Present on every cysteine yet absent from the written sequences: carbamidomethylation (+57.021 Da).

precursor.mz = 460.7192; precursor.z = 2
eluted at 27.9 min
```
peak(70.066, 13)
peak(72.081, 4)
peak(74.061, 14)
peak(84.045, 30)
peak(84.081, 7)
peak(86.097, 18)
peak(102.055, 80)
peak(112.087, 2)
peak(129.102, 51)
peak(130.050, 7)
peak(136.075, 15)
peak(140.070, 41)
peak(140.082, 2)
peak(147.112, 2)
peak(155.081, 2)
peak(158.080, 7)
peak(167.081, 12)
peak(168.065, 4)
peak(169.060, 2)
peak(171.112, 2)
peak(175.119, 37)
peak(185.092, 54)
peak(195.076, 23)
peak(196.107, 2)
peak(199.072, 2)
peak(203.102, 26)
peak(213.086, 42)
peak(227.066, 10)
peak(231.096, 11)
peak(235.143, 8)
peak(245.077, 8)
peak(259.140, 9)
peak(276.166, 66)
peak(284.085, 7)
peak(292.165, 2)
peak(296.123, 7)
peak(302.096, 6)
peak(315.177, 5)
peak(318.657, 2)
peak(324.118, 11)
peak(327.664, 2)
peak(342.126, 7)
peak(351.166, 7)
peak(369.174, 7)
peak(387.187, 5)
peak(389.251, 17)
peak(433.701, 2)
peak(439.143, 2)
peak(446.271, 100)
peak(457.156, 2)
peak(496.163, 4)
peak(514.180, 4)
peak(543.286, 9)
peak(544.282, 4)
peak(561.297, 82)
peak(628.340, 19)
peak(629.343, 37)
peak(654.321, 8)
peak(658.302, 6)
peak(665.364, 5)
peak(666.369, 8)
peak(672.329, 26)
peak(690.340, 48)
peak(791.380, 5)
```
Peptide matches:
* ETEDGLTR [secure]
Modified residues: none; Elemental formula: C36H61N11O17; Precursor error: -0.9 ppm; Intensity explained: 63%; Protein: Electron transfer flavoprotein subunit beta (RAM_08400, A0A9R0U750); Protein's organism: Amycolatopsis mediterranei
Peak labels:
immonium T: 74.061
immonium E-H2O: 84.045
immonium L/I: 86.097
a1: 102.055
immonium R-NH3: 112.087
internal GL: 171.112
y1: 175.119
a2: 203.102
b2-H2O: 213.086
internal ED-H2O: 227.066
b2: 231.096
internal ED: 245.077
y2-NH3: 259.140
y2: 276.166
internal EDG-H2O: 284.085
internal EDG: 302.096
b3-H2O: 342.126
internal DGLT: 387.187
y3: 389.251
y4: 446.271
b4-H2O: 457.156
b5-H2O: 514.180
y5-H2O: 543.286
y5: 561.297
y6-H2O: 672.329
y6: 690.340
y7: 791.380

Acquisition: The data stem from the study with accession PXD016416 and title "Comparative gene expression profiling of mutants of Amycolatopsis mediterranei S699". Biological source: Amycolatopsis mediterranei S699. Experimental condition: material: cells. The peptides result from digestion with trypsin. The mass spectrometer used for acquisition was Q Exactive.